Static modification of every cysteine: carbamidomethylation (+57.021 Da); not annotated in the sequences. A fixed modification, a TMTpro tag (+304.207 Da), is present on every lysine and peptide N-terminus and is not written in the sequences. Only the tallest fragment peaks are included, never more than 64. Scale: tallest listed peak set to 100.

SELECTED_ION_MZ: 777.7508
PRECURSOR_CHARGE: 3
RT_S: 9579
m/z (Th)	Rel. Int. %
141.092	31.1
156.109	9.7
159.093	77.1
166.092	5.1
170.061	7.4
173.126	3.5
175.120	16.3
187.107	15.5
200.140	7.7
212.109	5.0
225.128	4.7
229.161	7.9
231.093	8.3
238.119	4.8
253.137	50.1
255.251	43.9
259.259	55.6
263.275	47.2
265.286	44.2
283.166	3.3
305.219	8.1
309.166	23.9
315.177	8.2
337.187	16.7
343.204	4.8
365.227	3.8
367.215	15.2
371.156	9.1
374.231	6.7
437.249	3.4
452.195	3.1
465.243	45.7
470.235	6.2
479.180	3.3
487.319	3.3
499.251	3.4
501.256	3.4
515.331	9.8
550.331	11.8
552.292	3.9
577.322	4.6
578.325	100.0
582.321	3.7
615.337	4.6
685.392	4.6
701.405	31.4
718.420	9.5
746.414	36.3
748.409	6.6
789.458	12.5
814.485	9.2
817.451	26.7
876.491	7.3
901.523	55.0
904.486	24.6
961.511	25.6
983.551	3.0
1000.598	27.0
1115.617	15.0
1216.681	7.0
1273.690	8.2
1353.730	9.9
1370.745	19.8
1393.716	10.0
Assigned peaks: 159.09 [imm. W] | 175.12 [y1] | 187.11 [internal VS] | 371.16 [internal PGTD] | 437.25 [a1] | 465.24 [b1] | 515.33 [y4] | 550.33 [a2] | 578.33 [b2] | 701.41 [y5] | 718.42 [a4] | 746.41 [b4] | 789.46 [a5] | 814.49 [y6] | 817.45 [b5] | 876.49 [a6] | 901.52 [y7] | 904.49 [b6] | 961.51 [b7] | 983.55 [y8-NH3] | 1000.60 [y8] | 1115.62 [y9] | 1216.68 [y10] | 1273.69 [y11] | 1353.73 [y12-NH3] | 1370.75 [y12]
Proposed sequence: CLPAASGPGTDVSLWNILR
Assignment confidence: 0.99
Mods: only the fixed ones
Monoisotopic mass: 2330.2377 Da
Matched intensity: 56%
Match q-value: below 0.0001
Measured neutral mass: 2330.231 Da
Residues whose order the peaks leave open: P3-A4, N16-L18

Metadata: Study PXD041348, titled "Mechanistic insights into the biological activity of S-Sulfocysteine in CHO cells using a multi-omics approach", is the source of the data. Sample species: Cricetulus griseus. The sample: run type: fraction series; strain: CHO-K1 GS; material: cells; extract: tryptic peptides, high pH reversed-phase fraction; fraction: fraction 4. The proteins were cleaved with trypsin. Acquisition instrument: timsTOF Pro.